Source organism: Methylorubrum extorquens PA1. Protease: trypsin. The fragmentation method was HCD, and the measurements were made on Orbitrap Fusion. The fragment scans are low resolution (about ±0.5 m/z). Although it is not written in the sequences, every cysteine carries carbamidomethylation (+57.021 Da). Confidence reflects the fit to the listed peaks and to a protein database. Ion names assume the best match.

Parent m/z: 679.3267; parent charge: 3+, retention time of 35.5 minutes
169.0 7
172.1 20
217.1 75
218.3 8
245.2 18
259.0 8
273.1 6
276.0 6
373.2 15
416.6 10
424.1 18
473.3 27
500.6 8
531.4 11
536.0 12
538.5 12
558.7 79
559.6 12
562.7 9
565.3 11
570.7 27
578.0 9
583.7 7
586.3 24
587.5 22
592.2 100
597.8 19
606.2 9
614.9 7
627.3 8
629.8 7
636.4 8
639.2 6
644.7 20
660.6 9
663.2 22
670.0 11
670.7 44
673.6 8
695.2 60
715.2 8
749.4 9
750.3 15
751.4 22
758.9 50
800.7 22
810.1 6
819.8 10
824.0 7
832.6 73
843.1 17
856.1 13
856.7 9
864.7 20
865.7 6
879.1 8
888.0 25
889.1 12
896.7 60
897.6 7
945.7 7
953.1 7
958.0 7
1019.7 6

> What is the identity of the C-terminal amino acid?
Arginine, i.e. R.

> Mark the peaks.
y6 (660.6); y9 +VAD (945.7); y9++ (473.3); y12++ +NLD (644.7); y13++ +T (695.2); y14++ +Q (758.9); y15++ +M(ox) (832.6); y16++ +Q (896.7); y17++ +I (953.1); b2 +MI (245.2); b3 +Q (373.2); b6 +M(ox)QT (749.4); a2 (217.1); precursor-H2O+++ (673.6)

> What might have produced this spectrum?
MIQM(ox)QTNLDVADNSGARR
Assignment confidence: very strong, 99%

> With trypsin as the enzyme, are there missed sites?
1 missed, following R17.

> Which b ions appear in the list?
b2, b3 and b6.

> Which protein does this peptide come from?
Large ribosomal subunit protein uL14 (rplN, A9W4T0), residues 1 to 18.